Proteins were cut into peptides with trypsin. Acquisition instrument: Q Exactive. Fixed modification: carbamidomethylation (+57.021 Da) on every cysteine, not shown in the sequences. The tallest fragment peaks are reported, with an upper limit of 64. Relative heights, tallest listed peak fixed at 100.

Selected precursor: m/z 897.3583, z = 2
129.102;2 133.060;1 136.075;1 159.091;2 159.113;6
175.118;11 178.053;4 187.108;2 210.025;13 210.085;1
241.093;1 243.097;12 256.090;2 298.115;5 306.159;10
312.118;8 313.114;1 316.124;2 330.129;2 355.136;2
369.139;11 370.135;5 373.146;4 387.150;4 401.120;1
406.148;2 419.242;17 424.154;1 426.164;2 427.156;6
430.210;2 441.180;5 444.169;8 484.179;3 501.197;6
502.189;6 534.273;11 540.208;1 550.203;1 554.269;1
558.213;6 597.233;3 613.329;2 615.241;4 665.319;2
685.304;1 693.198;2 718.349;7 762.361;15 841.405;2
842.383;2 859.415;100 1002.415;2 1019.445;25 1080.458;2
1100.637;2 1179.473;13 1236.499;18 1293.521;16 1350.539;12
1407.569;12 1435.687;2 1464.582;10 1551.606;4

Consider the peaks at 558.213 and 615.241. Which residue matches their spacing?
A difference of 57.028 is observed; it matches glycine (G), residue mass 57.021.

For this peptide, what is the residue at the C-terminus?
R = arginine.

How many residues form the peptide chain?
17 residues in total.

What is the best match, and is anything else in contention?
(ac)-AESGGGGGCCPPMDLMR (confidence 99%)

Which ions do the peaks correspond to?
y1 (175.118), y2 (306.159), y3 (419.242), y4 (534.273), y6 (762.361), y7 (859.415), y8 (1019.445), y9 (1179.473), y10 (1236.499), y11 (1293.521), y12 (1350.539), y13 (1407.569), y14 (1464.582), y15 (1551.606), b2 (243.097), b3 (330.129), b4 (387.150), b5 (444.169), b6 (501.197), b7 (558.213), b8 (615.241), y7-H2O (841.405), y7-NH3 (842.383), y8-NH3 (1002.415), b3-H2O (312.118), b4-H2O (369.139), b5-H2O (426.164), b7-H2O (540.208), PPMD internal (441.180), PPMDLM internal (685.304)